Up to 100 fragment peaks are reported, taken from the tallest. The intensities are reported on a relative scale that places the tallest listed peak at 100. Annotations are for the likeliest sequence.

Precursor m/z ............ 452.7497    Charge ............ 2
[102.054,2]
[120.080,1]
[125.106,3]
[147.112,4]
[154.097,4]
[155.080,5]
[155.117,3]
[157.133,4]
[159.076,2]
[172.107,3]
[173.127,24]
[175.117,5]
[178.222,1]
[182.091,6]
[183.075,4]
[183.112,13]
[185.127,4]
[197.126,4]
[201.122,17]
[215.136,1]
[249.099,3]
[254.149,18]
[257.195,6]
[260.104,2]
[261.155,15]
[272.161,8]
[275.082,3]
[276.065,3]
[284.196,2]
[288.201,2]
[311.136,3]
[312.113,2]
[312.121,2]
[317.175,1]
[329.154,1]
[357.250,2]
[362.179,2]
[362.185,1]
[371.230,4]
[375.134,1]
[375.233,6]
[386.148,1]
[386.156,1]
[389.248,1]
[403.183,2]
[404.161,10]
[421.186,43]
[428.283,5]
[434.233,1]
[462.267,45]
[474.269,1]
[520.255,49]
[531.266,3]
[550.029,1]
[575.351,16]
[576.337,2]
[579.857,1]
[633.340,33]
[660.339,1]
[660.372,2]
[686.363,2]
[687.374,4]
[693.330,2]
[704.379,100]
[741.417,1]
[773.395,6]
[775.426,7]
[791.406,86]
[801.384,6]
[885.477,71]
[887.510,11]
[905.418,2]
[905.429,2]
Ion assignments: [(147.11, "y1"), (157.13, "int AL-CO"), (159.08, "int SA"), (173.13, "a2"), (183.11, "b2-H2O"), (185.13, "int AL"), (201.12, "b2"), (254.15, "b3-H2O"), (260.10, "int VC(+57.02)"), (261.16, "y2"), (272.16, "b3"), (275.08, "int C(+57.02)N"), (284.20, "int ALV"), (317.18, "y5^2"), (371.23, "int SALV"), (404.16, "y3-NH3"), (421.19, "y3"), (520.26, "y4"), (633.34, "y5"), (704.38, "y6"), (773.40, "y7-H2O"), (791.41, "y7")]
Best candidate: LSALVC(+57.02)NK
Estimated probability: 0.99
Runners-up: none close
Modifications: carbamidomethylation on C6 | Calculated mass: 903.4848 Da | Precursor error: +0.1 ppm | Bond coverage: 7 of 7 | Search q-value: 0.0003 | Protein match: Blanks (blanks, Q9VRL8) | Neutral mass: 903.485 Da | Stretches of unproven order: none

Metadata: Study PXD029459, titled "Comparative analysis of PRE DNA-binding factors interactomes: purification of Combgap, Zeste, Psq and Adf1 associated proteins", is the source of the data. In terms of species, the sample is from Drosophila melanogaster. Sample details: strain: S2 cells; material: nuclear extract; extract: immunoprecipitation eluate. Protease for the digest: trypsin. Measured on Orbitrap Fusion Lumos.